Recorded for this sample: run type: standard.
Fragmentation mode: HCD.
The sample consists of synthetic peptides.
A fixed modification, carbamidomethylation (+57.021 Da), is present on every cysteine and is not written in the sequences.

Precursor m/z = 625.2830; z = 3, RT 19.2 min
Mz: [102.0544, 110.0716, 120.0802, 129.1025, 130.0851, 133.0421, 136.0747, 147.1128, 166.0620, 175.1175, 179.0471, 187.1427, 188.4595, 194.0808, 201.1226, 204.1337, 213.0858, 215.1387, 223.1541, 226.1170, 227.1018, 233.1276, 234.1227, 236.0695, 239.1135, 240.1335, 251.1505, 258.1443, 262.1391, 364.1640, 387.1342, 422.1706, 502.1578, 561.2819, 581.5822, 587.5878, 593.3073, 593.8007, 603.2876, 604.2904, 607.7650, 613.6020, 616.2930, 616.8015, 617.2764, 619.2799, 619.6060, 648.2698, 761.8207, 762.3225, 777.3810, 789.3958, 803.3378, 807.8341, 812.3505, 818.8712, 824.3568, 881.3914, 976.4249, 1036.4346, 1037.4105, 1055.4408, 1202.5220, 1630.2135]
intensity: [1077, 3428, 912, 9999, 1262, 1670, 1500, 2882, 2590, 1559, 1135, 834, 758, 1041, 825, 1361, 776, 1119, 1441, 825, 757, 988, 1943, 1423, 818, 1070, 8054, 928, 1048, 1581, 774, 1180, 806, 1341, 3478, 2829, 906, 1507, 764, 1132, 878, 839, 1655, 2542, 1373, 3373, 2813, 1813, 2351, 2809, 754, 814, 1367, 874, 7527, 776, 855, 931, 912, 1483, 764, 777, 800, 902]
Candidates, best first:
- LHTGERPFQCPECDK, 0.90
Modifications: only the fixed ones
Chemical formula: C78H120N24O26S2
Observed mass: 1872.827 Da
What each peak is:
102.05  imm E
110.07  imm H
120.08  imm F
129.10  y1-H2O
130.09  y1-NH3
133.04  imm C(cam)
147.11  y1
223.15  a2
251.15  b2
262.14  y2
387.13  internal CPE
422.17  y3
502.16  internal PECD
587.59  y14³⁺
619.28  precursor-H2O³⁺
619.61  precursor-NH3³⁺
648.27  y5
761.82  y12²⁺
762.32  y12²⁺+i
803.34  y13-H2O²⁺
812.35  y13²⁺